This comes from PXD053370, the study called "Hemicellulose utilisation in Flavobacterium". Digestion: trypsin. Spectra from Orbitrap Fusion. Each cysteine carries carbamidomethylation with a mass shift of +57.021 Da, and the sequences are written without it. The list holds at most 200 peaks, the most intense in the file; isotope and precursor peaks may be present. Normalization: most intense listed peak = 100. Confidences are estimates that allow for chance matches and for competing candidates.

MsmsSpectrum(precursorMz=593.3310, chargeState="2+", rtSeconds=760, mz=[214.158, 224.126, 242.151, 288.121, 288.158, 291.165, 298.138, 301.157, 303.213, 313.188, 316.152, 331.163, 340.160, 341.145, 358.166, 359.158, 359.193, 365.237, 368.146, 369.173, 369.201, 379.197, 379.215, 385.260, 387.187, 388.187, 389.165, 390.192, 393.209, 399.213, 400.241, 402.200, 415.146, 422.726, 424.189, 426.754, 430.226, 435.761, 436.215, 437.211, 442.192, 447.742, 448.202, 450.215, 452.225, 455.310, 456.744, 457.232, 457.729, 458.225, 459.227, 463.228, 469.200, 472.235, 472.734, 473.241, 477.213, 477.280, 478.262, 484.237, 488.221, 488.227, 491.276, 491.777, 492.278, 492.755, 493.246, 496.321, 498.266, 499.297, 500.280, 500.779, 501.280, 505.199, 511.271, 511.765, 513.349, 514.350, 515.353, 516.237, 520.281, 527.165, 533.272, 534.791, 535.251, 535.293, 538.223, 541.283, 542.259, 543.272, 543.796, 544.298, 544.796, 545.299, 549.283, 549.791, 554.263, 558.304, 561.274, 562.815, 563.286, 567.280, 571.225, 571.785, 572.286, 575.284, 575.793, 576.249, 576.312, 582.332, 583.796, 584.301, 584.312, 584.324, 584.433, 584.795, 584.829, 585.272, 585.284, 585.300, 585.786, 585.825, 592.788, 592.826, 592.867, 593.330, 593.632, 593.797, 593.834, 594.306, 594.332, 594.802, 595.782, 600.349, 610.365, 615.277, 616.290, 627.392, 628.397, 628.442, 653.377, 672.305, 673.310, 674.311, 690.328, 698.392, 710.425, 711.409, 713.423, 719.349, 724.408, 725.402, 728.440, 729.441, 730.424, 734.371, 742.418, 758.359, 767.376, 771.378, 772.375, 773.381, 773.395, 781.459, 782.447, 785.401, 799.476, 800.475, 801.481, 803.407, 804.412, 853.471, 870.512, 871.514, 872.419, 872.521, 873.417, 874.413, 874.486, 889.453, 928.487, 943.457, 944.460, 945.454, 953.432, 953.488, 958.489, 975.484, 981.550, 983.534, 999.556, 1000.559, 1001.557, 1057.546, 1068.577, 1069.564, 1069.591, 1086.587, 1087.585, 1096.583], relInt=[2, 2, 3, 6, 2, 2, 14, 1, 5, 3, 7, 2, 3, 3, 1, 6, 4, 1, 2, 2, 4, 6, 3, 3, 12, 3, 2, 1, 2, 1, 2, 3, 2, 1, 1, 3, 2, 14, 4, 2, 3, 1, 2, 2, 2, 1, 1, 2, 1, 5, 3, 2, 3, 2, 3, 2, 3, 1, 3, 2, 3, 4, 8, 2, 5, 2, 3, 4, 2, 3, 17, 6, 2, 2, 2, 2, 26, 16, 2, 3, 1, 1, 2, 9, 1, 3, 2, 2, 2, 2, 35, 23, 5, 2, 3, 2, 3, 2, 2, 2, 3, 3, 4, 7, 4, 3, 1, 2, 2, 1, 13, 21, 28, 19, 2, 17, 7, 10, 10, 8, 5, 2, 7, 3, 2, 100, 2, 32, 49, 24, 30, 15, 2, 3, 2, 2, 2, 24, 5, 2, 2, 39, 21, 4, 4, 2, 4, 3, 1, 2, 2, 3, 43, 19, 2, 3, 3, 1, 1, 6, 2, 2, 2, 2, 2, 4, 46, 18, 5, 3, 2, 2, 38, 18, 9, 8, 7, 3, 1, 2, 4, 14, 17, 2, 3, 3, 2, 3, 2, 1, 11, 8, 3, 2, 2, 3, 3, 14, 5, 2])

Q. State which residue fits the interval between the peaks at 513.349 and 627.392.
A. The gap equals 114.043 and corresponds to asparagine (N), which has a residue mass of 114.043.

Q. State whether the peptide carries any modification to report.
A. None.

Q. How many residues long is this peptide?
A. Residues: 11.

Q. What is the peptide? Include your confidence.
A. VSEAATNPIRK
Posterior probability: 0.99

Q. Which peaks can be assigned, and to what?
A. {"303.213": "y2", "513.349": "y4", "627.392": "y5", "728.440": "y6", "799.476": "y7", "400.241": "y7++", "870.512": "y8", "435.761": "y8++", "999.556": "y9", "500.280": "y9++", "1086.587": "y10", "543.796": "y10++", "316.152": "b3", "387.187": "b4", "458.225": "b5", "520.281": "b10++", "496.321": "y4-NH3", "610.365": "y5-NH3", "710.425": "y6-H2O", "711.409": "y6-NH3", "781.459": "y7-H2O", "782.447": "y7-NH3", "426.754": "y8-H2O++", "981.550": "y9-H2O", "491.276": "y9-H2O++", "1068.577": "y10-H2O", "1069.564": "y10-NH3", "534.791": "y10-H2O++", "298.138": "b3-H2O", "369.173": "b4-H2O", "511.271": "b10-H2O++", "511.765": "b10-NH3++", "288.158": "a3", "359.193": "a4", "430.226": "a5", "584.324": "prec-H2O++", "593.330": "prec++", "359.158": "internal SEAA", "388.187": "b4 isotope", "459.227": "b5 isotope", "491.777": "y9-H2O++ isotope", "500.779": "y9++ isotope", "501.280": "y9++ 2nd isotope", "514.350": "y4 isotope", "515.353": "y4 2nd isotope", "535.293": "y10-H2O++ isotope", "544.298": "y10++ isotope", "544.796": "y10++ 2nd isotope", "545.299": "y10++ 3rd isotope", "584.829": "prec-H2O++ isotope", "593.834": "prec++ isotope", "594.332": "prec++ 2nd isotope", "628.397": "y5 isotope", "729.441": "y6 isotope", "800.475": "y7 isotope", "801.481": "y7 2nd isotope", "871.514": "y8 isotope", "872.521": "y8 2nd isotope", "1000.559": "y9 isotope", "1001.557": "y9 2nd isotope", "1087.585": "y10 isotope"}

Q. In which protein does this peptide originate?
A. UDP-N-acetylmuramate:L-alanyl-gamma-D-glutamyl-meso-diaminopimelate ligase (mpl, A0AAC9D2H4, Flavobacterium anhuiense), residues 230 to 240; the same sequence is also encoded elsewhere (other genes: 2).

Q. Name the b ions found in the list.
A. b3, b4, b5 and b10.